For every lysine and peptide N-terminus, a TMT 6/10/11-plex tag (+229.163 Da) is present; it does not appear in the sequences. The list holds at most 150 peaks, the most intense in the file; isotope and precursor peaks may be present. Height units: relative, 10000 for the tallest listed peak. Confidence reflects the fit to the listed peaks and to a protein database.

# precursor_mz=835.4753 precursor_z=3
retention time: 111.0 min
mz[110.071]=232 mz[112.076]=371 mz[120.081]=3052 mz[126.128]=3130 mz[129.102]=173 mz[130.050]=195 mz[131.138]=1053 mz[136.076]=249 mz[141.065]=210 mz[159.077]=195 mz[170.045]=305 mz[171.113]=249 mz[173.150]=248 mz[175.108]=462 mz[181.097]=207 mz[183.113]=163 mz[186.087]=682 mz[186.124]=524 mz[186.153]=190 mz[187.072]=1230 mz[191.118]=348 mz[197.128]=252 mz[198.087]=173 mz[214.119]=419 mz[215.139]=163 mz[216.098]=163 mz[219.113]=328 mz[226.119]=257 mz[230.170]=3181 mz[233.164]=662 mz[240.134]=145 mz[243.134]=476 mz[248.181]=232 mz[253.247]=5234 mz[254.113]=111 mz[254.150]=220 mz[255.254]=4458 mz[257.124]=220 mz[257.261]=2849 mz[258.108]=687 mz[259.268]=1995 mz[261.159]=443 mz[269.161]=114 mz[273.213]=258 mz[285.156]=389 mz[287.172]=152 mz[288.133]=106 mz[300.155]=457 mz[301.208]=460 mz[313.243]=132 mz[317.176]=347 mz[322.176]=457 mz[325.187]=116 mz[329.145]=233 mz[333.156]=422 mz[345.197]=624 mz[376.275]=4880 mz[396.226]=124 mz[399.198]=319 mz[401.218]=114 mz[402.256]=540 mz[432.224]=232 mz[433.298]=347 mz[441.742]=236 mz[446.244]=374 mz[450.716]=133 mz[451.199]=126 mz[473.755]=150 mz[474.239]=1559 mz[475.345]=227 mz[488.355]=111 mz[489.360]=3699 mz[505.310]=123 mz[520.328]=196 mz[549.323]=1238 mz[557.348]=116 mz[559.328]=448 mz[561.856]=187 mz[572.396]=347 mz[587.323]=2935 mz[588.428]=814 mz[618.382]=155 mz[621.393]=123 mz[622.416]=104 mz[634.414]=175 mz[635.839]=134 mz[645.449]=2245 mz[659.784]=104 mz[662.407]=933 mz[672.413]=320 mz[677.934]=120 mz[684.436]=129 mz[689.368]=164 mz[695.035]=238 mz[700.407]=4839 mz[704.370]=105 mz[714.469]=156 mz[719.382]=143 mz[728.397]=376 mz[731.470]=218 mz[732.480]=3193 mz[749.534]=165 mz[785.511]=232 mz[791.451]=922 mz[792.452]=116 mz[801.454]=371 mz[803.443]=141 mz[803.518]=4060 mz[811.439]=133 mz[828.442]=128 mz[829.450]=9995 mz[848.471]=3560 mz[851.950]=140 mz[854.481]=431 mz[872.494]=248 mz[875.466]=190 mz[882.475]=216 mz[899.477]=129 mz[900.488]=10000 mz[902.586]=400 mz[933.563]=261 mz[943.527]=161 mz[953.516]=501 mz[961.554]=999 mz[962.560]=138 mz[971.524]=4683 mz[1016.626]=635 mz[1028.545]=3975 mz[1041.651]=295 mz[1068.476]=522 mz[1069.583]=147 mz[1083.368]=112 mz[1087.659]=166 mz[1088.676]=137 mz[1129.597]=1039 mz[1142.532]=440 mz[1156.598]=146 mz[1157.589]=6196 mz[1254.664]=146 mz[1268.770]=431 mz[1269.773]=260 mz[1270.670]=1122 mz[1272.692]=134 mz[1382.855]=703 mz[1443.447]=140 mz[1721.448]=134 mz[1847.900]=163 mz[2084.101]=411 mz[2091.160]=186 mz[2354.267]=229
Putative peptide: DELLEAAGELFANVASGVLK
P(correct): 99%
Elemental formula: C107[13C]8H188N24[15N]2O35
Calculated monoisotopic mass: 2503.3940 Da
Matched intensity: 69%
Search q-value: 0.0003
Protein's organism: Pisum sativum
Neutral mass: 2503.404 Da
What each peak is: 376.275 = y1, 489.360 = y2, 588.428 = y3, 645.449 = y4, 732.480 = y5, 803.518 = y6, 902.586 = y7, 1016.626 = y8, 1087.659 = y9, 345.197 = b1, 474.239 = b2, 587.323 = b3, 700.407 = b4, 829.450 = b5, 900.488 = b6, 971.524 = b7, 1028.545 = b8, 1157.589 = b9, 1270.670 = b10, 714.469 = y5-H2O, 785.511 = y6-H2O, 811.439 = b5-H2O, 882.475 = b6-H2O, 953.516 = b7-H2O, 446.244 = a2, 559.328 = a3, 672.413 = a4, 801.454 = a5, 872.494 = a6, 943.527 = a7, 1129.597 = a9, 141.065 = AS-H2O internal, 159.077 = AS internal, 171.113 = VA internal, 186.087 = AN internal, 186.124 = NV-CO internal, 187.072 = GE internal, 191.118 = FA-CO internal, 198.087 = ASG-H2O internal, 214.119 = NV internal, 215.139 = EL-CO internal, 216.098 = ASG internal, 219.113 = FA internal, 233.164 = LF-CO internal, 243.134 = EL internal, 258.108 = AGE internal, 261.159 = LF internal, 285.156 = ANV internal, 300.155 = GEL internal, 329.145 = EAAG internal, 333.156 = FAN internal, 432.224 = FANV internal, 120.081 = imm F, 230.170 = intact tag, 126.128 = tag reporter, 131.138 = tag reporter

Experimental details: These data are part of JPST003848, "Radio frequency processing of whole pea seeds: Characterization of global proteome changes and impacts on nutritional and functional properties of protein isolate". Species sampled: Lathyrus oleraceus subsp. oleraceus. Sample conditions: material: seed protein isolate. Digestion protease: trypsin. Data acquired on Q Exactive.